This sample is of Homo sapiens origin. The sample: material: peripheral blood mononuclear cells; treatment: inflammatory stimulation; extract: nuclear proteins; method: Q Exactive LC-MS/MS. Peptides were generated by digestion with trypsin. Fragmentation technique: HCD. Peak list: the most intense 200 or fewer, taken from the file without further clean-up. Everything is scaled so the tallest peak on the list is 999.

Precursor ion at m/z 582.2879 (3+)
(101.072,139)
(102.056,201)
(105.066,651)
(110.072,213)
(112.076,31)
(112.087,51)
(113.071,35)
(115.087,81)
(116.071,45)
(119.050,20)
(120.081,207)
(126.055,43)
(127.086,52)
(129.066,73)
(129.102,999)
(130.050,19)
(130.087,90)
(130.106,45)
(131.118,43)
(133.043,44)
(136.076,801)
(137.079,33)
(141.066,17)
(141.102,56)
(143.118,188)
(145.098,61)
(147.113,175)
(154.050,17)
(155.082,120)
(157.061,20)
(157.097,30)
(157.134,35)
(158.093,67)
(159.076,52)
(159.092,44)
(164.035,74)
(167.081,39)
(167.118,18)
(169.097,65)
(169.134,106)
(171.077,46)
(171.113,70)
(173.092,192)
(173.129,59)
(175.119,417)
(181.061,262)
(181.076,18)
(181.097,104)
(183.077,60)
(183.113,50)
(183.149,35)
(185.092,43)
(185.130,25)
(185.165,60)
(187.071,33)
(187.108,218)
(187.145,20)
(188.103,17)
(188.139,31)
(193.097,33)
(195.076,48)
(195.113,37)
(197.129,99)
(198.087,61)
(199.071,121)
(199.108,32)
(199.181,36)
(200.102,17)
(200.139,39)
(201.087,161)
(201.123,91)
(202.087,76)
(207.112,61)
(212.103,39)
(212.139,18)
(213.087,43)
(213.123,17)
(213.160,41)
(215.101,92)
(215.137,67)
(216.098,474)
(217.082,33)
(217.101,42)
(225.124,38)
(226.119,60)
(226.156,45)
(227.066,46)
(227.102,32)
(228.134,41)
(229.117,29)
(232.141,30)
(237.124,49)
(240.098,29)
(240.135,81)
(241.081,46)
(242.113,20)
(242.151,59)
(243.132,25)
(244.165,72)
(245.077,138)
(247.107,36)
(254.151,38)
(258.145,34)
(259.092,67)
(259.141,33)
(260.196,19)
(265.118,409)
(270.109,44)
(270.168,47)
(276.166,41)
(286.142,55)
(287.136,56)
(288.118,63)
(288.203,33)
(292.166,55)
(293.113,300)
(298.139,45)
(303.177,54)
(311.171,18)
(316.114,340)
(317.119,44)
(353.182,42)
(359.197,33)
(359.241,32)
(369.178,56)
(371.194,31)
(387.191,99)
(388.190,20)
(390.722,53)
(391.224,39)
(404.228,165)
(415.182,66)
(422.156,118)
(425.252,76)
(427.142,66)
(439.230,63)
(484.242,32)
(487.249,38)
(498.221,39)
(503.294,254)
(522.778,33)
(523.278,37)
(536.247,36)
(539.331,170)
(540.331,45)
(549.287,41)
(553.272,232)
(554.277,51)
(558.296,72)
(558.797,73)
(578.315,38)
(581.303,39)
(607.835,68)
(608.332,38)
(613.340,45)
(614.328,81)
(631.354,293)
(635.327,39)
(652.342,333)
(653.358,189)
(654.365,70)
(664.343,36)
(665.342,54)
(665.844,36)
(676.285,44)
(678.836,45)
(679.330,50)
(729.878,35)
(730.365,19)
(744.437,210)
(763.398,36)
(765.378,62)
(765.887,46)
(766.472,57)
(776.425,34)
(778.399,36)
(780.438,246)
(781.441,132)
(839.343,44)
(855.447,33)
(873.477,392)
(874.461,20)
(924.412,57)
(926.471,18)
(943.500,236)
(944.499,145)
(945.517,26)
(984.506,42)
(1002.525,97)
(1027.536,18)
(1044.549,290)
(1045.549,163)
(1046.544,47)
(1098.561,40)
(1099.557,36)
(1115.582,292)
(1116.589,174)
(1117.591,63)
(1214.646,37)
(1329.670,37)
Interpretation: SQAEDVATYKVNYTR
Confidence: firm, 99%
Molecular formula: C75H117N21O27
Explained intensity: 35%
Species: Homo sapiens
Annotation:
y1 +R	175.12
y2 +T	276.17
y3 +Y	439.23
y4 +N	553.27
y5 +V	652.34
y6 +K	780.44
y6²⁺	390.72
y7 +Y	943.50
y8 +T	1044.55
y8²⁺	522.78
y9 +A	1115.58
y9²⁺	558.30
y10 +V	1214.65
y10²⁺	607.84
y11 +D	1329.67
y11²⁺	665.34
y13²⁺ +AE	765.38
b2 +SQ	216.10
b3 +A	287.14
y1-NH3	158.09
y4-NH3	536.25
y7-NH3	926.47
y9-NH3	1098.56
y9-H2O²⁺	549.29
b2-H2O	198.09
b2-NH3	199.07
b3-NH3	270.11
a2	188.10
a3	259.14
int DVA	286.14
int AED	316.11
int AEDV	415.18
imm(Q)	101.07
imm(E)	102.06
imm(R-NH3)	112.09
imm(Y)	136.08
imm(Y) isotope	137.08
b2 isotope	217.10
int AED isotope	317.12
y6²⁺ isotope	391.22
y8²⁺ isotope	523.28
y4 isotope	554.28
y9²⁺ isotope	558.80
y10²⁺ isotope	608.33
y11²⁺ isotope	665.84
y13²⁺ isotope	765.89
y6 isotope	781.44
y7 isotope	944.50
y8 isotope	1045.55
y8 2nd isotope	1046.54
y9-NH3 isotope	1099.56
y9 isotope	1116.59
y9 2nd isotope	1117.59